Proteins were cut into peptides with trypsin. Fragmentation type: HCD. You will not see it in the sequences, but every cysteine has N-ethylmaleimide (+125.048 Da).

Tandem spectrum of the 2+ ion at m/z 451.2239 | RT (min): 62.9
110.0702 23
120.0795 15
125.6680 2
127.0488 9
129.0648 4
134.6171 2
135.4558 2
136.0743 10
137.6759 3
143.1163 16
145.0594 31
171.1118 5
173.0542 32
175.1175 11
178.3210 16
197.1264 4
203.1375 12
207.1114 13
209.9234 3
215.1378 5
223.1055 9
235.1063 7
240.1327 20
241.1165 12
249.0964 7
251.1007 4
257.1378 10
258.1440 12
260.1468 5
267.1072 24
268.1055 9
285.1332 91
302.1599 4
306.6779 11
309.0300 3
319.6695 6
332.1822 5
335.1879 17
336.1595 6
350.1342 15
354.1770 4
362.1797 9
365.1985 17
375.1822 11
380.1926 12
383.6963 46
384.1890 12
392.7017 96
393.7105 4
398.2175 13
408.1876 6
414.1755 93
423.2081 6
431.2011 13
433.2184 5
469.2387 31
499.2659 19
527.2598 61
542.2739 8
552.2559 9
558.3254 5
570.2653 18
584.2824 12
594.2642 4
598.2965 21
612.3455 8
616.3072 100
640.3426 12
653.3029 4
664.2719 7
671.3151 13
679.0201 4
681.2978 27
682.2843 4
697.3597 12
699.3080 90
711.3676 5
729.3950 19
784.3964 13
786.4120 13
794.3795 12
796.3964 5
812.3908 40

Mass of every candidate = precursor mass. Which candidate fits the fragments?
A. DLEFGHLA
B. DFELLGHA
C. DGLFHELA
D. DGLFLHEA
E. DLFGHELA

Selected: C, DGLFHELA. How many b and y ions does each candidate match? 5 for A, 3 for B, 12 for C, 8 for D and 8 for E.

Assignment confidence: firm, 99%
Fragment annotation: immonium H 110.0702 | immonium F 120.0795 | a2 145.0594 | b2 173.0542 | y2 203.1375 | a3 258.1440 | y3 332.1822 | HEL-H2O internal 362.1797 | y6 2+ 365.1985 | HEL internal 380.1926 | y7 2+ 393.7105 | LFH internal 398.2175 | FHE internal 414.1755 | y4 469.2387 | LFHE internal 527.2598 | a5 542.2739 | b5-H2O 552.2559 | b5 570.2653 | y5-H2O 598.2965 | y5 616.3072 | a6 671.3151 | b6-H2O 681.2978 | b6 699.3080 | y6 729.3950 | a7 784.3964 | y7 786.4120 | b7-H2O 794.3795 | b7 812.3908